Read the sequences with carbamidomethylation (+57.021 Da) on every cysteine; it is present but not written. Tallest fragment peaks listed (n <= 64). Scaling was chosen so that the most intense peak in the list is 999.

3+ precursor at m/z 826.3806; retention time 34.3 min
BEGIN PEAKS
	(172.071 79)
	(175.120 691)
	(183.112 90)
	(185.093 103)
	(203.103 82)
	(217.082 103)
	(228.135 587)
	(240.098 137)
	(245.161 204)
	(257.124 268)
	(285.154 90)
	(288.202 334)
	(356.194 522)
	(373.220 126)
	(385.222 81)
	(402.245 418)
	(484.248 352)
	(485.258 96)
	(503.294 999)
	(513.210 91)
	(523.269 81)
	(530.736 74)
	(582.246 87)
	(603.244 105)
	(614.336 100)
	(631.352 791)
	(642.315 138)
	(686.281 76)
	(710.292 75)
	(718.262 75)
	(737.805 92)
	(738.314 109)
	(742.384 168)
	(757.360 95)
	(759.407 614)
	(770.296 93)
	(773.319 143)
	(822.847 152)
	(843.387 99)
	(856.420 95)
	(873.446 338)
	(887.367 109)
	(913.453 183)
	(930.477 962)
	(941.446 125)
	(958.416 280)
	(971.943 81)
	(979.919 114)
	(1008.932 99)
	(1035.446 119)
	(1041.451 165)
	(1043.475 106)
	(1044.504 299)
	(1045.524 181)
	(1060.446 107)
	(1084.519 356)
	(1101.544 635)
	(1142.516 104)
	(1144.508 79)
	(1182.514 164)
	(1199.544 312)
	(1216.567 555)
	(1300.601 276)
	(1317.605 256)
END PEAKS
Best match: AGVQQGTNSDTTTDGNGNQQTNIR, 99%
Chemical formula: C95H157N35O43; Monoisotopic mass: 2476.1174 Da; Precursor error: +1.0 ppm; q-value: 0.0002; Neutral mass: 2476.120 Da
Peak annotations:
  172.071 internal GN
  175.120 y1
  185.093 internal TT-18
  203.103 internal TT
  217.082 internal DT
  228.135 b3
  257.124 internal QQ
  285.154 internal GVQ
  288.202 y2
  356.194 b4
  385.222 y3-17
  402.245 y3
  484.248 b5
  503.294 y4
  523.269 b6-18
  614.336 y5-17
  631.352 y5
  642.315 b7
  742.384 y6-17
  759.407 y6
  843.387 b9
  856.420 y7-17
  873.446 y7
  913.453 y8-17
  930.477 y8
  958.416 b10
  1041.451 b11-18
  1044.504 y9
  1084.519 y10-17
  1101.544 y10
  1142.516 b12-18
  1199.544 y11-17
  1216.567 y11
  1300.601 y12-17
  1317.605 y12

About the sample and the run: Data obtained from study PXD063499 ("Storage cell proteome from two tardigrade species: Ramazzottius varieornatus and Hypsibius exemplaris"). The study covers Ramazzottius varieornatus and Hypsibius exemplaris. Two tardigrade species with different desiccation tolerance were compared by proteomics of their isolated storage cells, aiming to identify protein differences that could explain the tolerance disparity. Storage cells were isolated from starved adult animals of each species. Conditions of this sample: material: storage cells; treatment: starved 48 h. Cleaved with trypsin. Fragment spectra were generated by HCD and measured on Orbitrap Exploris 480.